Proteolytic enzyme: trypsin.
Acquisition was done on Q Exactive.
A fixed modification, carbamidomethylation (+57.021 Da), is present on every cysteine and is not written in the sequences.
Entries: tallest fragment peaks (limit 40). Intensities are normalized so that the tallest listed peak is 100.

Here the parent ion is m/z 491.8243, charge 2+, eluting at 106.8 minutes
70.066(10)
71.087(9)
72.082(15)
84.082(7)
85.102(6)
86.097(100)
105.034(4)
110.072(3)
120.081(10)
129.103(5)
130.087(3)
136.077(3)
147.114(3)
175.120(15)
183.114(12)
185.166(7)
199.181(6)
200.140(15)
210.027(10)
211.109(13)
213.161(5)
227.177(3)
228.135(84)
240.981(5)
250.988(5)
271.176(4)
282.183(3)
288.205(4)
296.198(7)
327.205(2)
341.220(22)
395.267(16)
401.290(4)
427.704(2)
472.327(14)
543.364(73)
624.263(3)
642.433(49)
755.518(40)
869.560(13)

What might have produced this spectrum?
LNLVAALIR 99%

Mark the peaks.
* 72.08 = immonium V
* 86.10 = immonium L/I
* 175.12 = y1
* 185.17 = internal LV-CO
* 199.18 = internal LI-CO
* 200.14 = a2
* 211.11 = b2-NH3
* 213.16 = internal LV
* 227.18 = internal LI
* 228.14 = b2
* 271.18 = y2-NH3
* 288.21 = y2
* 327.21 = internal NLV
* 341.22 = b3
* 401.29 = y3
* 472.33 = y4
* 543.36 = y5
* 642.43 = y6
* 755.52 = y7
* 869.56 = y8

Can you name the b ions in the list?
b2 and b3.

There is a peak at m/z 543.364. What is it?
For m/z 543.364, the assignment is y5: the last 5 residues (AALIR), charge 1+.

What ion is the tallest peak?
The identity of the m/z 86.097 peak is immonium L/I: the immonium ion of leucine or isoleucine.